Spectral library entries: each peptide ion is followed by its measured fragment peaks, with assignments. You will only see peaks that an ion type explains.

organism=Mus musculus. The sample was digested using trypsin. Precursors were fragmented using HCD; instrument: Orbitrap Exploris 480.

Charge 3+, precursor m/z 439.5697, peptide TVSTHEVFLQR
158.094=2 = y1-NH3
161.093=3 = internal ST-CO
173.128=100 = a2
175.119=12 = y1
189.087=2 = internal ST
201.123=12 = b2
221.104=2 = internal TH-H2O
239.113=8 = internal TH
249.097=2 = internal HE-H2O
267.109=8 = internal HE
286.151=4 = y2-NH3
303.177=5 = y2
308.135=5 = internal STH-H2O
326.146=10 = internal STH
366.175=2 = internal HEV
368.157=2 = internal THE
399.236=2 = y3-NH3
416.262=10 = y3
455.188=10 = internal STHE
464.754=39 = y7(2+)
515.279=6 = y8(2+)
526.264=3 = b5
558.794=14 = y9(2+)
563.331=24 = y4
608.326=3 = y10(2+)
662.397=39 = y5
773.428=3 = y6-H2O
791.441=51 = y6
928.498=11 = y7
ID confidence: 99%

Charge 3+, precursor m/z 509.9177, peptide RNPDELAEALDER
175.119=36 = y1
304.163=100 = y2
419.189=35 = y3
483.232=28 = b4
532.273=24 = y4
603.309=44 = y5
612.276=94 = b5
725.357=50 = b6
732.347=46 = y6
803.384=25 = y7
ID confidence: 99%